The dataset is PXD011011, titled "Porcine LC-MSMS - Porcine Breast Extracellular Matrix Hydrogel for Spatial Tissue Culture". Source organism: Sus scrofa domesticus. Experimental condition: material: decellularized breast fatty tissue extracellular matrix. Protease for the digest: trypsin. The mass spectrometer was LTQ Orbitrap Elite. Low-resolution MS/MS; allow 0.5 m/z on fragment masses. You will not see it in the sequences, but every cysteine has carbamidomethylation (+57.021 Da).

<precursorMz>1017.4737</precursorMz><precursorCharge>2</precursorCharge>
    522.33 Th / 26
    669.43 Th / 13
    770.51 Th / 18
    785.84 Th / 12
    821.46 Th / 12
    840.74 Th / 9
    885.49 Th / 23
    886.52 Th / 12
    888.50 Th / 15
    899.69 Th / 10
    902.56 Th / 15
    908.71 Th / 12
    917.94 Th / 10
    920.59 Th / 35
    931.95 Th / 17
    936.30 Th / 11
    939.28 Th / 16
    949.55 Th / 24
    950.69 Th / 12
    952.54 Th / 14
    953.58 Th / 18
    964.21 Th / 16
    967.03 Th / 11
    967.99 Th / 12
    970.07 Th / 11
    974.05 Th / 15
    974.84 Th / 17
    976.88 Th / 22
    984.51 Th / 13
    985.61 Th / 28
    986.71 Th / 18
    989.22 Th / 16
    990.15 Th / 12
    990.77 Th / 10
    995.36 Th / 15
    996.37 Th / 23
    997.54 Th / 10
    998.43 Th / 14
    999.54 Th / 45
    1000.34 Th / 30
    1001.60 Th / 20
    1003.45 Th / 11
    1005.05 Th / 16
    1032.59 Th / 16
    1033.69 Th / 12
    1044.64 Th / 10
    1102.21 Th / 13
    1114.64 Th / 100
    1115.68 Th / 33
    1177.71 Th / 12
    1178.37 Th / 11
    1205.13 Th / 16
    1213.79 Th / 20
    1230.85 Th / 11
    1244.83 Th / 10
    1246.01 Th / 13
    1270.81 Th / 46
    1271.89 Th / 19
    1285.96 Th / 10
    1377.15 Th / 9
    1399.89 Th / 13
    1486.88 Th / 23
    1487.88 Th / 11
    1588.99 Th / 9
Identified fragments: 522.33 y4, 669.43 y5, 770.51 y6, 885.49 y7, 1114.64 y9, 1213.79 y10, 1270.81 y11, 1399.89 y12, 1486.88 y13, 908.71 y16++, 821.46 b8, 920.59 b9, 902.56 b9-H2O, 886.52 y7 M+1, 1115.68 y9 M+1, 1271.89 y11 M+1, 1487.88 y13 M+1
Top candidate: FALDTSEGVTQDTFSLM(ox)R (very strong, 99%)
Chemical formula: C87H136N22O32S | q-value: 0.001 | Neutral mass: 2032.933 Da | Cleavage: one end was not made by the enzyme | Order taken from the database: F1-A2, L3-T5, T10-Q11, S15-R18